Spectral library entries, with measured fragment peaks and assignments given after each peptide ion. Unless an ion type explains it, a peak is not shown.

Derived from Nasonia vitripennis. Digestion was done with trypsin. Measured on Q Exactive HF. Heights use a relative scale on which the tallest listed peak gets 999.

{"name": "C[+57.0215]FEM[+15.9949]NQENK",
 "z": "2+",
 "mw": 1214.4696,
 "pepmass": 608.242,
 "mz": [280.111,908.370,129.103,308.106,133.043,844.380,84.081,261.155,779.329,147.113,437.148,632.300,372.186,390.196,130.085],
 "intensity": [999,389,354,275,268,253,239,223,118,118,99,89,74,72,67],
 "label": ["a2","y7","y1-H2O","b2","a1","y7-CH4SO","immonium K-NH3","y2","y6","y1","b3","y5","y3-H2O","y3","y1-NH3"]}
Est. probability: 99%

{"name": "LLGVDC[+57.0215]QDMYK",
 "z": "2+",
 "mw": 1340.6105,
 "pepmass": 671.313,
 "mz": [199.180,1115.448,959.358,227.175,129.102,284.197,844.332,136.076,147.113,310.176,519.150,1058.426,556.243,441.216,1228.527,404.124,171.113,684.302,130.086,157.097,143.118,614.772,276.064,667.275,270.181,942.330,272.124,101.071,666.295,289.096,385.209,248.069,535.161,133.043],
 "intensity": [999,799,484,341,279,259,160,119,113,100,91,87,79,79,69,63,61,61,59,57,52,41,36,27,24,23,19,19,19,13,12,12,10,10],
 "label": ["a2","y9","y7","b2","y1-H2O","b3","y6","immonium Y","y1","y2","int. DC[+57.0215]QD","y8","y4","y3","y10","int. DC[+57.0215]Q","int. LG","y5","y1-NH3","int. GV","int. LG-CO","y10++","int. DC[+57.0215]","y5-NH3","int. LGV","y7-NH3","int. GVD","immonium Q","y5-H2O","int. C[+57.0215]Q","int. LGVD","int. DC[+57.0215]-CO","int. C[+57.0215]QDM","immonium C(cam)"]}
Est. probability: 99%

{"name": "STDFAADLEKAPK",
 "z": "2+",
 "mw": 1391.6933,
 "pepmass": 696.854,
 "mz": [304.113,871.485,942.522,286.103,244.165,129.102,800.448,171.076,189.086,315.202,1089.592,1204.621,161.091,120.081,545.299,685.420,235.107,147.112,423.186,602.814,143.081,334.138,263.101,443.296,572.339,451.180,1149.536,687.845,226.154,522.215,219.112,471.766,130.086,405.173,653.339],
 "intensity": [999,983,890,725,721,632,549,423,394,351,335,333,324,315,310,298,295,269,256,244,240,218,215,213,194,187,170,140,138,135,126,117,112,105,104],
 "label": ["b3","y8","y9","b3-H2O","y2","y1-H2O","y7","b2-H2O","b2","y3","y10","y11","a2","immonium F","y10++","y6","int. DF-CO","y1","a4","y11++","int. AA","int. DFA","int. DF","y4","y5","b4","b11","prec-H2O++","y2-H2O","b5","int. FA","y9++","y1-NH3","int. DFAA","y12++"]}
Est. probability: 99%

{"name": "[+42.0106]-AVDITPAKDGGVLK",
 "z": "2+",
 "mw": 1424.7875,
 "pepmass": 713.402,
 "mz": [884.519,328.150,985.565,129.102,215.102,147.112,441.233,542.280,442.763,213.123,473.306,413.238,493.286,1213.677,260.196,201.123,330.166,130.086,607.343,215.138,588.336,187.144,716.432,549.828,1098.641,866.515,704.390,656.878,229.118,787.466,297.193,526.264,185.164,197.128,300.155,270.144,312.155,213.158,1067.540,524.273],
 "intensity": [999,709,496,365,354,279,250,248,240,230,184,183,158,155,154,150,128,128,122,96,79,79,75,75,71,71,68,65,62,58,57,52,49,47,43,40,37,30,24,23],
 "label": ["y9","b3","y10","y1-H2O","int. VD","y1","b4","b5","y9++","b2","y5","a4","y10++","y12","y2","int. DI-CO","int. DIT","y1-NH3","y12++","int. IT","y6","int. IT-CO","y7","y11++","y11","y9-H2O","prec-H2O++","y13++","int. DI","y8","int. PAK","int. PAKDGG","int. VL-CO","int. IT-H2O","a3","int. TPA","int. DIT-H2O","int. VL","b11","b5-H2O"]}
Est. probability: 99%